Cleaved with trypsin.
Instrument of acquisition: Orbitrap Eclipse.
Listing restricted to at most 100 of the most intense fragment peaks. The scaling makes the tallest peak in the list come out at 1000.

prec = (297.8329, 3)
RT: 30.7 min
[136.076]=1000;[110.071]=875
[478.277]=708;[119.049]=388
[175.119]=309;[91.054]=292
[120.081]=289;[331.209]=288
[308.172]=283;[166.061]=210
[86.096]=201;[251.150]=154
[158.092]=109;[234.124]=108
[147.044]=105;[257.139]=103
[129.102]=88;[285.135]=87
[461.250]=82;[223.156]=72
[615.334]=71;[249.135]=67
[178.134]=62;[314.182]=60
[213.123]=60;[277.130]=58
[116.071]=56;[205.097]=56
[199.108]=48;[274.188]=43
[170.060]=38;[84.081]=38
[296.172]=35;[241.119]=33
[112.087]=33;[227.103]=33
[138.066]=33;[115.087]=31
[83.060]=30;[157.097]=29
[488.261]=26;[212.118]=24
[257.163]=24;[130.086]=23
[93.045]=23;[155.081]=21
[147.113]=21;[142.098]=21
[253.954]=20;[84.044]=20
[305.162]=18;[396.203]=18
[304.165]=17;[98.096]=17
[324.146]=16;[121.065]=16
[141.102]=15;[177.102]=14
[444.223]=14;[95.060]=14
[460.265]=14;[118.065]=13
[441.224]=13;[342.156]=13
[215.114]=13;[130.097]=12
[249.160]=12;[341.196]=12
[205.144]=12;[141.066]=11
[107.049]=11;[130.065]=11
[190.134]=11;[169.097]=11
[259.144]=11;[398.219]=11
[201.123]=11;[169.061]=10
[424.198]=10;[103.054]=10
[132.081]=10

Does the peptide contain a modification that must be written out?
No, none to report.

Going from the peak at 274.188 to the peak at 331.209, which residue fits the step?
Taking the difference yields 57.021, in agreement with glycine (G), residue mass 57.021.

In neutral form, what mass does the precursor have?
(m/z − 1.00728) × 3 = 890.477 Da.

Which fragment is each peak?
[(86.096, "immonium L/I"), (110.071, "immonium H"), (112.087, "immonium R-NH3"), (120.081, "immonium F"), (129.102, "int. GV-CO"), (136.076, "immonium Y"), (157.097, "int. GV"), (158.092, "y1-NH3"), (175.119, "y1"), (177.102, "int. FG-CO"), (205.097, "int. FG"), (223.156, "int. IH-CO"), (249.160, "a2"), (251.150, "int. IH"), (257.139, "int. HF-CO"), (257.163, "y2-NH3"), (259.144, "b2-H2O"), (274.188, "y2"), (285.135, "int. HF"), (304.165, "int. FGV"), (308.172, "y5 2+"), (314.182, "y3-NH3"), (331.209, "y3"), (342.156, "int. HFG"), (396.203, "b3-H2O"), (398.219, "int. IHF"), (441.224, "int. HFGV"), (460.265, "y4-H2O"), (461.250, "y4-NH3"), (478.277, "y4"), (615.334, "y5")]

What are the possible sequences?
YIHFGVR 0.99

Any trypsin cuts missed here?
There are none.